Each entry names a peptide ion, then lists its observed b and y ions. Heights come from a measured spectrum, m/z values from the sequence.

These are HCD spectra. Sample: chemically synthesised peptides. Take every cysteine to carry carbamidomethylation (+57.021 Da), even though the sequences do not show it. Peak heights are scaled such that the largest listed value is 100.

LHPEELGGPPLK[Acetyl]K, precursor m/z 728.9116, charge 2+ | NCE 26
* 147.113 = 3 y1
* 251.150 = 64 b2
* 317.218 = 2 y2
* 603.840 = 27 y11^2+
* 624.408 = 3 y5
* 672.370 = 7 y12^2+
* 681.429 = 3 y6
* 719.372 = 1 b6
* 738.451 = 6 y7
* 776.394 = 1 b7
* 833.415 = 1 b8
* 851.535 = 3 y8
* 980.578 = 4 y9
* 1109.620 = 1 y10
* 1140.605 = 1 b11
* 1206.673 = 100 y11

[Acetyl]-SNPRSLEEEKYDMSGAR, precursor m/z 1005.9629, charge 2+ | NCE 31
* 175.119 = 20 y1
* 246.156 = 2 y2
* 303.178 = 4 y3
* 390.210 = 5 y4
* 497.247 = 11 b4
* 521.250 = 100 y5
* 584.279 = 2 b5
* 636.277 = 8 y6
* 697.363 = 3 b6
* 745.842 = 5 b12^2+
* 757.843 = 3 y13^2+
* 799.340 = 8 y7
* 826.405 = 16 b7
* 835.894 = 2 y14^2+
* 854.878 = 3 b14^2+
* 883.388 = 1 b15^2+
* 884.420 = 26 y15^2+
* 918.907 = 1 b16^2+
* 927.435 = 20 y8
* 941.442 = 5 y16^2+
* 955.448 = 12 b8
* 1056.478 = 15 y9
* 1084.491 = 16 b9
* 1185.521 = 12 y10
* 1212.585 = 5 b10
* 1314.563 = 5 y11
* 1375.649 = 2 b11
* 1427.647 = 4 y12
* 1490.676 = 29 b12
* 1514.679 = 8 y13
* 1621.716 = 1 b13

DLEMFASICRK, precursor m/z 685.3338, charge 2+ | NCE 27
* 229.118 = 50 b2
* 358.161 = 100 b3
* 463.245 = 12 y3
* 489.201 = 25 b4
* 506.757 = 50 y8^2+
* 571.278 = 62 y9^2+
* 576.329 = 12 y4
* 627.820 = 38 y10^2+
* 636.270 = 12 b5
* 663.361 = 62 y5
* 734.398 = 88 y6
* 881.466 = 100 y7
* 1012.507 = 50 y8
* 1141.549 = 25 y9

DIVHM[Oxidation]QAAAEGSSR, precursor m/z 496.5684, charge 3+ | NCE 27
* 175.119 = 5 y1
* 203.606 = 1 y4^2+
* 229.118 = 13 b2
* 262.151 = 3 y2
* 268.127 = 1 y5^2+
* 303.646 = 6 y6^2+
* 339.164 = 2 y7^2+
* 349.183 = 7 y3
* 370.673 = 20 b6^2+
* 406.204 = 100 y4
* 441.711 = 16 b8^2+
* 465.246 = 5 b4
* 477.229 = 4 b9^2+
* 512.230 = 6 y10^2+
* 535.247 = 59 y5
* 580.759 = 8 y11^2+
* 606.284 = 79 y6
* 612.281 = 4 b5
* 630.294 = 27 y12^2+
* 677.321 = 41 y7
* 740.340 = 20 b6
* 748.358 = 5 y8
* 811.377 = 24 b7
* 876.417 = 2 y9
* 882.414 = 19 b8
* 953.451 = 8 b9
* 1023.452 = 3 y10

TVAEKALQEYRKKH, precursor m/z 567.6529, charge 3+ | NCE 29
* 156.077 = 71 y1
* 201.123 = 47 b2
* 272.160 = 9 b3
* 284.172 = 3 y2
* 366.219 = 11 y5^2+
* 401.203 = 4 b4
* 412.267 = 1 y3
* 494.770 = 2 y7^2+
* 551.312 = 5 y8^2+
* 586.830 = 17 y9^2+
* 600.335 = 2 b6
* 650.878 = 18 y10^2+
* 709.394 = 3 b12^2+
* 715.399 = 16 y11^2+
* 731.431 = 2 y5
* 750.918 = 100 y12^2+
* 773.441 = 30 b13^2+
* 800.452 = 3 y13^2+
* 860.474 = 2 y6
* 988.532 = 2 y7
* 1101.616 = 2 y8
* 1172.653 = 2 y9

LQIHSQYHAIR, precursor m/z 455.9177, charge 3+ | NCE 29
* 175.119 = 17 y1
* 242.150 = 53 b2
* 248.653 = 12 y4^2+
* 288.203 = 7 y2
* 330.185 = 4 y5^2+
* 359.240 = 34 y3
* 437.730 = 23 y7^2+
* 492.293 = 2 b4
* 496.299 = 26 y4
* 506.260 = 100 y8^2+
* 562.802 = 44 y9^2+
* 626.831 = 10 y10^2+
* 659.362 = 19 y5
* 707.383 = 3 b6
* 787.421 = 16 y6
* 874.453 = 69 y7
* 1011.512 = 7 y8

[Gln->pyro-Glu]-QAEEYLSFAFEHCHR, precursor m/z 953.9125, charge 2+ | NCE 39
* 175.119 = 42 y1
* 183.076 = 31 b2
* 312.119 = 90 b3
* 312.178 = 19 y2
* 441.162 = 100 b4
* 472.209 = 26 y3
* 478.711 = 6 y7^2+
* 552.246 = 4 y8^2+
* 595.762 = 5 y9^2+
* 604.225 = 21 b5
* 609.267 = 60 y4
* 652.304 = 4 y10^2+
* 717.309 = 4 b6
* 738.310 = 25 y5
* 885.378 = 33 y6
* 956.416 = 47 y7
* 1103.484 = 35 y8
* 1190.516 = 70 y9
* 1303.600 = 24 y10
* 1466.663 = 7 y11

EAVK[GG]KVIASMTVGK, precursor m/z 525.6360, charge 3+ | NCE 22
* 147.113 = 4 y1
* 201.087 = 12 b2
* 204.134 = 5 y2
* 300.155 = 3 b3
* 303.203 = 3 y3
* 311.665 = 2 y6^2+
* 347.184 = 5 y7^2+
* 385.232 = 9 b6^2+
* 403.726 = 9 y8^2+
* 404.250 = 9 y4
* 441.774 = 9 b7^2+
* 453.260 = 4 y9^2+
* 477.293 = 3 b8^2+
* 535.291 = 11 y5
* 542.293 = 3 b4
* 586.329 = 2 b10^2+
* 622.323 = 43 y6
* 636.853 = 1 b11^2+
* 638.376 = 26 y11^2+
* 670.388 = 2 b5
* 687.911 = 29 y12^2+
* 693.360 = 100 y7
* 714.898 = 2 b13^2+
* 723.429 = 6 y13^2+
* 769.457 = 6 b6
* 806.444 = 32 y8
* 905.512 = 3 y9

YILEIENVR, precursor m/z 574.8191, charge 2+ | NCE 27
* 175.119 = 2 y1
* 277.155 = 42 b2
* 388.230 = 4 y3
* 390.239 = 6 b3
* 436.745 = 7 y7^2+
* 517.273 = 14 y4
* 519.281 = 5 b4
* 630.357 = 28 y5
* 759.400 = 37 y6
* 872.484 = 100 y7
* 985.568 = 4 y8

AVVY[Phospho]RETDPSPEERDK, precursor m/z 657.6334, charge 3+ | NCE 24
* 147.113 = 3 y1
* 171.113 = 5 b2
* 387.193 = 13 y6^2+
* 479.235 = 100 y8^2+
* 507.718 = 4 b8^2+
* 536.749 = 3 y9^2+
* 547.283 = 1 y4
* 556.245 = 2 b9^2+
* 587.273 = 2 y10^2+
* 599.761 = 4 b10^2+
* 648.287 = 13 b11^2+
* 676.326 = 1 y5
* 773.379 = 14 y6
* 851.359 = 5 y13^2+
* 860.411 = 2 y7
* 900.894 = 17 y14^2+
* 912.894 = 3 b15^2+
* 957.464 = 7 y8
* 1014.429 = 48 b8
* 1072.491 = 1 y9
* 1198.514 = 3 b10

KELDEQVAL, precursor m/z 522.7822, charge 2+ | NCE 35
* 132.102 = 81 y1
* 203.139 = 83 y2
* 258.145 = 5 b2
* 302.207 = 2 y3
* 308.153 = 6 b5^2+
* 371.229 = 14 b3
* 372.182 = 17 b6^2+
* 421.716 = 3 b7^2+
* 486.256 = 17 b4
* 615.298 = 24 b5
* 743.357 = 100 b6
* 842.425 = 51 b7
* 913.463 = 14 b8

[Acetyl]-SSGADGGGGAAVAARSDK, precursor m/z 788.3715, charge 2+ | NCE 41
* 147.113 = 12 y1
* 217.082 = 5 b2
* 262.140 = 7 y2
* 274.103 = 100 b3
* 345.140 = 22 b4
* 349.172 = 16 y3
* 460.167 = 4 b5
* 473.259 = 4 y10^2+
* 501.770 = 4 y11^2+
* 505.273 = 17 y4
* 517.189 = 5 b6
* 530.281 = 4 y12^2+
* 558.791 = 10 y13^2+
* 574.210 = 5 b7
* 576.310 = 32 y5
* 616.305 = 5 y14^2+
* 631.232 = 5 b8
* 647.347 = 93 y6
* 680.334 = 2 y16^2+
* 688.253 = 11 b9
* 723.850 = 3 y17^2+
* 746.416 = 57 y7
* 759.290 = 4 b10
* 817.453 = 76 y8
* 888.490 = 25 y9
* 945.511 = 36 y10
* 1002.533 = 41 y11
* 1059.554 = 39 y12
* 1116.576 = 77 y13
* 1231.603 = 48 y14
* 1302.640 = 6 y15
* 1359.661 = 4 y16
* 1429.630 = 2 b17

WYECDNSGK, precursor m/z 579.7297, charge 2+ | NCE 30
* 147.113 = 4 y1
* 204.134 = 9 y2
* 291.166 = 12 y3
* 350.150 = 10 b2
* 405.209 = 18 y4
* 479.193 = 3 b3
* 486.690 = 1 y8^2+
* 520.236 = 11 y5
* 680.267 = 39 y6
* 809.309 = 100 y7
* 972.373 = 70 y8

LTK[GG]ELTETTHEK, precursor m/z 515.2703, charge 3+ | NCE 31
* 147.113 = 15 y1
* 207.111 = 1 y3^2+
* 215.139 = 32 b2
* 257.635 = 4 y4^2+
* 276.155 = 15 y2
* 293.663 = 2 b4^2+
* 308.158 = 17 y5^2+
* 350.205 = 4 b5^2+
* 372.680 = 10 y6^2+
* 400.729 = 10 b6^2+
* 413.214 = 28 y3
* 423.204 = 28 y7^2+
* 457.277 = 13 b3
* 465.251 = 5 b7^2+
* 479.746 = 5 y8^2+
* 514.262 = 40 y4
* 515.774 = 12 b8^2+
* 544.267 = 7 y9^2+
* 586.320 = 38 b4
* 615.310 = 100 y5
* 665.336 = 62 y10^2+
* 699.404 = 23 b5
* 715.860 = 75 y11^2+
* 744.352 = 92 y6
* 800.451 = 10 b6
* 845.400 = 62 y7
* 929.494 = 4 b7
* 958.484 = 20 y8
* 1087.527 = 18 y9